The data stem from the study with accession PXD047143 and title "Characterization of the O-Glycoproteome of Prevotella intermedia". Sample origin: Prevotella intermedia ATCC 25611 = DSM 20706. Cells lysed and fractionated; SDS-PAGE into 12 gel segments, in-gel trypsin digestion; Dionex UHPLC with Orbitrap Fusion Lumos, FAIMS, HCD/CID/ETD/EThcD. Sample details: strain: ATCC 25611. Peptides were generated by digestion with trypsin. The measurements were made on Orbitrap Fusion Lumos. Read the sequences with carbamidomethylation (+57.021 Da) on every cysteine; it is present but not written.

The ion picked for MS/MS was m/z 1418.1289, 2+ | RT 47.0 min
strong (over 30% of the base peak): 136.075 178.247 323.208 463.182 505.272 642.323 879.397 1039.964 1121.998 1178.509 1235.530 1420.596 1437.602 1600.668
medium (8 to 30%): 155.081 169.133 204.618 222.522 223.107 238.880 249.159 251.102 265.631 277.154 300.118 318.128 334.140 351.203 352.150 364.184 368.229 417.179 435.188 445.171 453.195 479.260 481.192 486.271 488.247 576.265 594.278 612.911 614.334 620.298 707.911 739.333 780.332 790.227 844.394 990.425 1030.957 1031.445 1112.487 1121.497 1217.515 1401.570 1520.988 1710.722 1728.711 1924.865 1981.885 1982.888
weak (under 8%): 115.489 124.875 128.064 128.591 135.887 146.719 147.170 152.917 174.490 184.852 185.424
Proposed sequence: ETSYIYPGPVQYW(ox)GPSDVCDQTTR (0.90)
Molecular formula: C125H179N31O43S; Calculated monoisotopic mass: 2834.2494 Da; Explained intensity: 72%; Bonds covered: 15 of 23; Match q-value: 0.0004; Source protein: Pyrophosphate--fructose 6-phosphate 1-phosphotransferase (pfp, A0A2M8TLD3); Location: 516-539; Organism: Prevotella intermedia; Residues whose order the peaks leave open: E1-S3, P9-V10, P15-D17, Q21-R24
Annotated peaks:
505.272	y4
620.298	y5
780.332	y6
879.397	y7
1178.509	y10
1235.530	y11
1437.602	y12
1600.668	y13
1728.711	y14
1924.865	y16
1981.885	y17
1039.964	y18(2+)
1121.497	y19(2+)
318.128	b3
481.192	b4
594.278	b5
488.247	y4-NH3
1217.515	y11-H2O
1710.722	y14-H2O
1030.957	y18-H2O(2+)
1031.445	y18-NH3(2+)
1112.487	y19-H2O(2+)
300.118	b3-H2O
463.182	b4-H2O
576.265	b5-H2O
739.333	b6-H2O
453.195	a4
155.081	internal PG
223.107	internal SY-CO
249.159	internal YI-CO
251.102	internal SY
277.154	internal YI
334.140	internal TSY-H2O
351.203	internal PGPV
352.150	internal TSY
364.184	internal SYI
479.260	internal PGPVQ
642.323	internal PGPVQY
136.075	immonium Y
1121.998	y19(2+) M+1
1982.888	y17 M+1